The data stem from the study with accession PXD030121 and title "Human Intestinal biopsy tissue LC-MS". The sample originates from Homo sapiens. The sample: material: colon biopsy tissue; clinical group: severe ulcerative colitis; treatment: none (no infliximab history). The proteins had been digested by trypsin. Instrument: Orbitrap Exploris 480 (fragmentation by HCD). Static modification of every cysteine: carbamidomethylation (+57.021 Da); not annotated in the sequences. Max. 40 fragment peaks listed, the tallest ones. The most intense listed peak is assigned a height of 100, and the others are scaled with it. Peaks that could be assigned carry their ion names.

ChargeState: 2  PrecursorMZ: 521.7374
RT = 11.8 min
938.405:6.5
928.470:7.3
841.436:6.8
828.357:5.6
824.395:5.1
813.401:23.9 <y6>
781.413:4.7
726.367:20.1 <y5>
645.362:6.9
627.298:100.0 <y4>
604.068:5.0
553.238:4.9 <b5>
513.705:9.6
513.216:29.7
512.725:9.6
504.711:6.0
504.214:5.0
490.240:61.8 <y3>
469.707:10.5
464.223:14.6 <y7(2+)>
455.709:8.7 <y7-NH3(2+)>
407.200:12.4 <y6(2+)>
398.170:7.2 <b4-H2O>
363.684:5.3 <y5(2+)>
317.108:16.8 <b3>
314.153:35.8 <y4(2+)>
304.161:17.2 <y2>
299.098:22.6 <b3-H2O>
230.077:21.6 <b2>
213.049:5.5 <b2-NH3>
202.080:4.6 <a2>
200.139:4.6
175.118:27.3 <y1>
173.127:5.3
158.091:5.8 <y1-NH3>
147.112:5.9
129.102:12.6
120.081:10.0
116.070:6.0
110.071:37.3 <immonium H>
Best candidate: DNSVHWER - very high
PTMs: none; Elemental formula: C44H63N15O15; Precursor mass error: -2.5 ppm; Bonds covered: 7 of 7; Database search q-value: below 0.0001; Source protein: Alpha-2-macroglobulin (A2M, P01023); Protein positions: 1178-1185; Neutral mass: 1041.460 Da; Stretches of unproven order: none